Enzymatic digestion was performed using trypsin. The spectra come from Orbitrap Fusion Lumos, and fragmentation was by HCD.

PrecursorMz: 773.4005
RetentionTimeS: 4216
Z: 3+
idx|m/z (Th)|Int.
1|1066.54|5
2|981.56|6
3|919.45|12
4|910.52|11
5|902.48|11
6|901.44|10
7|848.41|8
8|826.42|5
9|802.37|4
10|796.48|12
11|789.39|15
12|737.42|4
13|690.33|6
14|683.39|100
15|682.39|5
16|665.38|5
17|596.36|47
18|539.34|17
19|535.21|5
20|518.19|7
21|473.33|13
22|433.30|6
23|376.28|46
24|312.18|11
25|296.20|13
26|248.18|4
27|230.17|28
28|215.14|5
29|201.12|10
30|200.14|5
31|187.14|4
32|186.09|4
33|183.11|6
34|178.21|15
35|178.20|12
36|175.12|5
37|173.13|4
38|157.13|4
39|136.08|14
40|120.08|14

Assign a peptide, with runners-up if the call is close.
1. VTIAQGYDALSSMANISGYK(tmt): almost certain

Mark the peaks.
ion	m/z
imm Y	136.08
a(2)	173.13
b(2)-H2O	183.11
int(QG)	186.09
int(TI-CO)	187.14
b(2)	201.12
int(TI)	215.14
cleaved tag	230.17
b(3)-H2O	296.20
y(1)	376.28
y(2)	539.34
y(3)	596.36
y(4)-H2O	665.38
y(4)	683.39
y(5)	796.48
b(8)	848.41
b(9)-H2O	901.44
y(6)	910.52
b(9)	919.45
y(7)	981.56

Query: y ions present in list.
y1, y2, y3, y4, y5, y6 and y7.

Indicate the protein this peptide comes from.
NAD(P) transhydrogenase, mitochondrial (Nnt, Q61941), residues 183 to 202.